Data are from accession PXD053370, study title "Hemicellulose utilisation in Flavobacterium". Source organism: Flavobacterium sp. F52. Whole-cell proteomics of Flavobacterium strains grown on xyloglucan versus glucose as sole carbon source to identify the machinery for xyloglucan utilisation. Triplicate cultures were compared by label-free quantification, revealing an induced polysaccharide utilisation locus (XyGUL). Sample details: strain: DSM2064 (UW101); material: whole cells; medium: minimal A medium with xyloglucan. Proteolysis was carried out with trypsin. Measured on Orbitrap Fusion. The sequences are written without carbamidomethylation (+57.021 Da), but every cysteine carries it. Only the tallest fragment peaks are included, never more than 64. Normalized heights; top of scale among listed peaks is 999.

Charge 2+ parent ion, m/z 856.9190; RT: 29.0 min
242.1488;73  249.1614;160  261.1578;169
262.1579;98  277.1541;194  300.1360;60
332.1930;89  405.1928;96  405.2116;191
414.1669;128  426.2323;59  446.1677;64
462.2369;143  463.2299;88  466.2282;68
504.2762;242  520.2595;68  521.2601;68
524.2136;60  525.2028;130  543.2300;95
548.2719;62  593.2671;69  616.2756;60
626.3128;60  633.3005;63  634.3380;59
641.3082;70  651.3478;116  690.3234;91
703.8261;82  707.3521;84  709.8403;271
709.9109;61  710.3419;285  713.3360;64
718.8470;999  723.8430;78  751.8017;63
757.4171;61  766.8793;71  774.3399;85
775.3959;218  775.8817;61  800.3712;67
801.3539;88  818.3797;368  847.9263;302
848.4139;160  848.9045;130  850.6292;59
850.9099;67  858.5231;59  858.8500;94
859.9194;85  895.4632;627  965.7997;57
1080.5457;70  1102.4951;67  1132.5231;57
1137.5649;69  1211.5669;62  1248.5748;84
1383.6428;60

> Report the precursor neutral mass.
1711.823 Da, obtained as 2 × (m/z − 1.00728).

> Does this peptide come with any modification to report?
Nope.

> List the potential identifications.
- YIQGGGGGQPFFATAGGK 0.99

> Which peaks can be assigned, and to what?
718.85 (y16²⁺) | 895.46 (y9) | 818.38 (b9) | 847.93 (precursor-H2O²⁺) | 710.34 (y16-NH3²⁺) | 709.84 (y16-H2O²⁺) | 504.28 (y6) | 775.40 (y17²⁺) | 277.15 (b2) | 405.21 (b3) | 261.16 (y3) | 249.16 (a2) | 848.41 (precursor-NH3²⁺) | 462.24 (b4) | 651.35 (y7) | 690.32 (b8) | 332.19 (y4) | 801.35 (b9-NH3) | 242.15 (int(IQ)) | 766.88 (y17-NH3²⁺) | 1080.55 (y11) | 1137.56 (y12) | 520.26 (int(QPFF)) | 800.37 (b9-H2O) | 633.30 (b7) | 616.28 (b7-NH3) | 626.31 (y14²⁺)

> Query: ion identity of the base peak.
The ion y16²⁺ accounts for m/z 718.8470: the last 16 residues (QGGGGGQPFFATAGGK), charge 2+.

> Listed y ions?
y3, y4, y6, y7, y9, y11, y12, y14, y16 and y17.

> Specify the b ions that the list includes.
b2, b3, b4, b7, b8 and b9.

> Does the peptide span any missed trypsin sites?
Missed cleavages: none.